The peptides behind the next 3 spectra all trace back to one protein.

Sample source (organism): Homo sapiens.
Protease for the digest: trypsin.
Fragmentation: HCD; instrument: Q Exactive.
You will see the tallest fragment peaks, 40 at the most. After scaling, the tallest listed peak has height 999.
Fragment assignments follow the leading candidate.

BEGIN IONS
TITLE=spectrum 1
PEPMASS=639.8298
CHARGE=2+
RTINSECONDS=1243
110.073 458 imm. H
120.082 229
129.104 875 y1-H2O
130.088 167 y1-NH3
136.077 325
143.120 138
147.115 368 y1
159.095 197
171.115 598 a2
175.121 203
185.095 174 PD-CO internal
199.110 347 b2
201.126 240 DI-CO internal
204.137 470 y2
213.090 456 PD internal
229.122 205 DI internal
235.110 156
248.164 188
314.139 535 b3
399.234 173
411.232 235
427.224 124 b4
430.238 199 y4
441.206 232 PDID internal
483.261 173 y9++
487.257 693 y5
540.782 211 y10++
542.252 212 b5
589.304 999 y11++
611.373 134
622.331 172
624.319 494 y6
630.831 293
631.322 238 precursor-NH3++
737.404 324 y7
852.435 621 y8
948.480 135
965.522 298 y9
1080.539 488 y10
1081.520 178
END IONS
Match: TPDIDIHGPEGK
Certainty: secure, 99%

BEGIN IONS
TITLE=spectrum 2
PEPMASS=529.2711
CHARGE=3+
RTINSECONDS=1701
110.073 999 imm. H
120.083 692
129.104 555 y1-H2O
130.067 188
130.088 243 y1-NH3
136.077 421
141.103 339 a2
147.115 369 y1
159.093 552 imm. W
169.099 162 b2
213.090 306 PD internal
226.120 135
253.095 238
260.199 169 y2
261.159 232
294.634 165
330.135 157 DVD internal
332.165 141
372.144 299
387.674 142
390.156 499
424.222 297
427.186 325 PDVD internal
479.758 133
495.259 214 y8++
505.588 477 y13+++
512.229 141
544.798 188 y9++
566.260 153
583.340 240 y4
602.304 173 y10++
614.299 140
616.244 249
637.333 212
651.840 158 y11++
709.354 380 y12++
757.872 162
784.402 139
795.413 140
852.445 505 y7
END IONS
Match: APDVDVHGPDWHLK
Certainty: secure, 99%

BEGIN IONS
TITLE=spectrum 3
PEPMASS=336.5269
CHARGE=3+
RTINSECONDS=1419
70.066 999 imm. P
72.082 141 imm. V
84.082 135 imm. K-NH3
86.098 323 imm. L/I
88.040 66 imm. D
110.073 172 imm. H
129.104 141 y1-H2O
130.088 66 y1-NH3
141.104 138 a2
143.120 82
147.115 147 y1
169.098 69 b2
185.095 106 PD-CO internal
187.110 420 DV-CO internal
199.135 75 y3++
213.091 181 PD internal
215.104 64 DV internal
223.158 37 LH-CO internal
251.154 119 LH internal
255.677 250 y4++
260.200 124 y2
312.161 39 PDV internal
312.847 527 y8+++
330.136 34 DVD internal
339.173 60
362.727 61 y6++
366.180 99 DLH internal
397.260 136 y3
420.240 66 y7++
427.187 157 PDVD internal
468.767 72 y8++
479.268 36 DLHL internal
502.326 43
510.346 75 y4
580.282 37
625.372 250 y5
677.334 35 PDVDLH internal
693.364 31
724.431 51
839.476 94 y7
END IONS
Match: APDVDLHLK
Certainty: secure, 99%

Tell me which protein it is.
Neuroblast differentiation-associated protein AHNAK (AHNAK, Q09666).